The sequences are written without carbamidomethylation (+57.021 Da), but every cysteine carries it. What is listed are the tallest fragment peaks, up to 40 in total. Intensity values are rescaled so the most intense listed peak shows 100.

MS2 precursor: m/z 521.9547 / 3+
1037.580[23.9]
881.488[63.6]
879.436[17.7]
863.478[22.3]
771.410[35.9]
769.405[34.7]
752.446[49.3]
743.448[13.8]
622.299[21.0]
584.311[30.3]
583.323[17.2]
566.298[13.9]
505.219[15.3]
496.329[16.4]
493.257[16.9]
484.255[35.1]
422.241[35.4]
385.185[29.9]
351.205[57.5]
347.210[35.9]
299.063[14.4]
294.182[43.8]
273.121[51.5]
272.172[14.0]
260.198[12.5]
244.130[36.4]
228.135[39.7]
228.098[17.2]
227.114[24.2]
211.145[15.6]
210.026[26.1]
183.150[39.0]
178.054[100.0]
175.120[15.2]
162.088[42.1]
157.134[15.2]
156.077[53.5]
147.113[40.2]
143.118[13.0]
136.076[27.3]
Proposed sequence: PLTSQGVEGAQHVIK (very high, 99%)
Modified residues: none; Formula: C68H114N20O22; Calculated monoisotopic mass: 1562.8417 Da; Precursor error: +0.4 ppm; Matched intensity: 36%; Cleavages seen: 9 of 14; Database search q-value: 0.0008; Protein match: Replication factor C subunit 1 (Rfc1, P35601); Location: 993-1007; Taxon: Mus musculus; Neutral mass: 1562.842 Da; Order not shown by the fragments: P1-L2, T3-S4, G9-Q11, H12-V13
Peaks accounted for:
147.113 → y1
183.150 → a2
211.145 → b2
260.198 → y2
273.121 → int. SQG
294.182 → b3-H2O
496.329 → y4
566.298 → b6-H2O
583.323 → y11(2+)
584.311 → b6
752.446 → y7
863.478 → y8-H2O
881.488 → y8
1037.580 → y10

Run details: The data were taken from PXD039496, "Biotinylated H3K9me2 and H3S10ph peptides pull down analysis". The sample analysed here came from Mus musculus. Experimental condition: strain: EGFP-SSC cell line; material: spermatogonial stem cell lysate; time: 48 h differentiation co-culture; extract: biotin-streptavidin peptide pull-down, on-bead digest. Enzymatic digestion was performed using trypsin. The instrument in this experiment was Orbitrap Fusion Lumos. The peak lists were processed by MaxQuant, which moves fragments of known charge to their 1+ m/z.